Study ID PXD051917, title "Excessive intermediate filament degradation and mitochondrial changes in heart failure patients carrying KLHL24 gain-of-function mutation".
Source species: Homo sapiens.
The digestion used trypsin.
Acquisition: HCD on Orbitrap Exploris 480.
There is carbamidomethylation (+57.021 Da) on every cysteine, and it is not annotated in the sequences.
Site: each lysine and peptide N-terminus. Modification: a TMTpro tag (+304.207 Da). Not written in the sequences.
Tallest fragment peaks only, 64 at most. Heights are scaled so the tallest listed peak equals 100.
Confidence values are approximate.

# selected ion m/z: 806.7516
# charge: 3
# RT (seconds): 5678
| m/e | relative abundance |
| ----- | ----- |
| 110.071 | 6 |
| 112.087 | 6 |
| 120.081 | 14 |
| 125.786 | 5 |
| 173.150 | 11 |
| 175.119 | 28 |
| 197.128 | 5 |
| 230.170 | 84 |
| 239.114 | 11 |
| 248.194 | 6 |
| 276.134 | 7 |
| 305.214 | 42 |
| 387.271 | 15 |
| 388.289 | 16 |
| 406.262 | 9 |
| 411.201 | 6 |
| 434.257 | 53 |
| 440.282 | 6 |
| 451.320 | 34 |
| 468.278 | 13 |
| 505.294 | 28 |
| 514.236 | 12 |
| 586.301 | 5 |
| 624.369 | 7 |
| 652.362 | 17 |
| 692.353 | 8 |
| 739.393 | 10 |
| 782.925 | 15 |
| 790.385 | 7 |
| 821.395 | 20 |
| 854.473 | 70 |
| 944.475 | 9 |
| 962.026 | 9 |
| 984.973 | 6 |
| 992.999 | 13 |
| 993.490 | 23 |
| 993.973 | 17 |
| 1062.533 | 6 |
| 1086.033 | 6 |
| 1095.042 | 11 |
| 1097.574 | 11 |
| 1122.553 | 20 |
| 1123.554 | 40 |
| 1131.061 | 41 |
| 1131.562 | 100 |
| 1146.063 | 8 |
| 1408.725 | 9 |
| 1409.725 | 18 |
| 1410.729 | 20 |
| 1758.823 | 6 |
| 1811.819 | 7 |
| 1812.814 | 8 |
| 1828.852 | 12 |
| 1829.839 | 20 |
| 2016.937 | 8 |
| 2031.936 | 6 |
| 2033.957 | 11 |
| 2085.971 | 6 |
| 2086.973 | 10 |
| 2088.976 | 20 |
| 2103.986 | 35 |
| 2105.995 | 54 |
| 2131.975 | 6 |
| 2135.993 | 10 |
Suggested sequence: EAFQHEVAHEM[+15.9949]PPGSK (prob. 90%)
Mods: oxidation on M11; Elemental formula: C94[13C]14H166N24[15N]4O32S; Theoretical neutral mass: 2417.2295 Da; Mass error: +1.4 ppm; Intensity explained: 19%; Backbone bonds with an ion: 4 of 15; Protein match: DPY30 domain-containing protein 2 (DYDC2, Q96IM9); Position in protein: 159-174; Organism: Homo sapiens; Measured neutral mass: 2417.233 Da
Fragment matches: immonium H (110.07), immonium F (120.08), intact tag (305.21), a1 (406.26), b1 (434.26), y1 (451.32), b2 (505.29), a3 (624.37), b3 (652.36), y15++ (993.00)